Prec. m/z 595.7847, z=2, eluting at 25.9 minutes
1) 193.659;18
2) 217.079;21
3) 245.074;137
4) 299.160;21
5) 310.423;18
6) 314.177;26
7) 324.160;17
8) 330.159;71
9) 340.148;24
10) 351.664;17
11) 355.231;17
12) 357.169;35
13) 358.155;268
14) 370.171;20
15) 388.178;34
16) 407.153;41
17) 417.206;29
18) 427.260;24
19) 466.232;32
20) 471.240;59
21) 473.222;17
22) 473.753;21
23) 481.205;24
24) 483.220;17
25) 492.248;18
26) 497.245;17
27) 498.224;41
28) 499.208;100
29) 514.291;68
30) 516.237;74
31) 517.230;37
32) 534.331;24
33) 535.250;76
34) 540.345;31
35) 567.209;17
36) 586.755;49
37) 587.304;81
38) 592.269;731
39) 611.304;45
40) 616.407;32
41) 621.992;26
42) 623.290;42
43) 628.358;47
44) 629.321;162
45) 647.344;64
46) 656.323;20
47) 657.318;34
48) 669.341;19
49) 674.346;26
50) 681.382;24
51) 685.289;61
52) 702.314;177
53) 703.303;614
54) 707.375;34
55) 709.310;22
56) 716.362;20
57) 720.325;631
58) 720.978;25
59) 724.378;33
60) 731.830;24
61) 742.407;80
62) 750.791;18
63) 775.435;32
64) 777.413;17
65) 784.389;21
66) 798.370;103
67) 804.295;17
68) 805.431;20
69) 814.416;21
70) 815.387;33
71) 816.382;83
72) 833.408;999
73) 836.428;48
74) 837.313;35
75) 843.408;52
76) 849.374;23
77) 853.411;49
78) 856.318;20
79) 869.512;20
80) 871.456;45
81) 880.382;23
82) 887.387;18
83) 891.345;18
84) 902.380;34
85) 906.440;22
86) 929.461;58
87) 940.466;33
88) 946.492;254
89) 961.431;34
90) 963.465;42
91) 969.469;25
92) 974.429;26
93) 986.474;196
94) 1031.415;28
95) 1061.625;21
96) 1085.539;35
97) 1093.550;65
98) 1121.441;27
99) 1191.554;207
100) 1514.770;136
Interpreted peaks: 407.153 y3; 535.250 y4; 592.269 y5; 720.325 y6; 833.408 y7; 417.206 y7(2+); 946.492 y8; 473.753 y8(2+); 245.074 b2; 358.155 b3; 471.240 b4; 656.323 b6; 871.456 b8; 986.474 b9; 517.230 y4-18; 702.314 y6-18; 703.303 y6-17; 351.664 y6-18(2+); 815.387 y7-18; 816.382 y7-17; 929.461 y8-17; 340.148 b3-18; 217.079 a2; 330.159 a3; 314.177 internal QGK; 355.231 internal ILQ; 388.178 internal GKSD; 427.260 internal LQGK
Call: DEILQGKSDW
Estimated confidence: firm
Elemental formula: C52H79N13O19
Precursor mass error: -5.6 ppm
Precursor neutral mass: 1189.555 Da

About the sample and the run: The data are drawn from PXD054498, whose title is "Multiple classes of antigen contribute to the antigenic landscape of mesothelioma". Sample source (organism): Homo sapiens. The sample: material: pleural effusion cells; clinical group: epithelioid malignant pleural mesothelioma; extract: HLA class I peptides (W6/32 immunoprecipitation). Measurement was carried out with no protease digestion. Instrument = Bruker Daltonics timsTOF series.